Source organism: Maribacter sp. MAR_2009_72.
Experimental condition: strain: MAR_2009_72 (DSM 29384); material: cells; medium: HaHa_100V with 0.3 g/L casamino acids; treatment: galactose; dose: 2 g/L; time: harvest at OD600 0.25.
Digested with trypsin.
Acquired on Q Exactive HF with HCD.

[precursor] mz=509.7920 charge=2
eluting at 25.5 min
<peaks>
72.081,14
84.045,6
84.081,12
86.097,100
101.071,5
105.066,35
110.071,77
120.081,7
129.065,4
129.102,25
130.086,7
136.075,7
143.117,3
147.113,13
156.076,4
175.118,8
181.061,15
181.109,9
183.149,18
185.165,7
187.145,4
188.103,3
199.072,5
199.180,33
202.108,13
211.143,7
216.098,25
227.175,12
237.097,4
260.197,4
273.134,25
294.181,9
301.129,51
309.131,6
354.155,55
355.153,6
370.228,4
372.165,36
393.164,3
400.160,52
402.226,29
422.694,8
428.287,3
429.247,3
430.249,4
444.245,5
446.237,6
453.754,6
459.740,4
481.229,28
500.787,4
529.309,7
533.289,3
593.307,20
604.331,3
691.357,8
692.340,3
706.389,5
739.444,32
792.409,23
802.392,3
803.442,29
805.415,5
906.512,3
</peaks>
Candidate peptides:
1) ILTSATEGVK	0.99
Modified residues: none; Monoisotopic mass: 1017.5706 Da; Error: -1.2 ppm; Matched intensity: 27%; Bonds covered: 5 of 9; Measured neutral mass: 1017.569 Da; Residues whose order the peaks leave open: T6-V9
Annotated peaks: 72.081: immonium V | 84.045: immonium E-H2O | 84.081: immonium K-NH3 | 86.097: immonium L/I | 129.102: y(1)-H2O+ | 130.086: y(1)-NH3+ | 147.113: y(1)+ | 199.180: a(2)+ | 227.175: b(2)+ | 444.245: y(9)-H2O++ | 500.787: parent-H2O++ | 533.289: y(5)+ | 604.331: y(6)+ | 691.357: y(7)+ | 792.409: y(8)+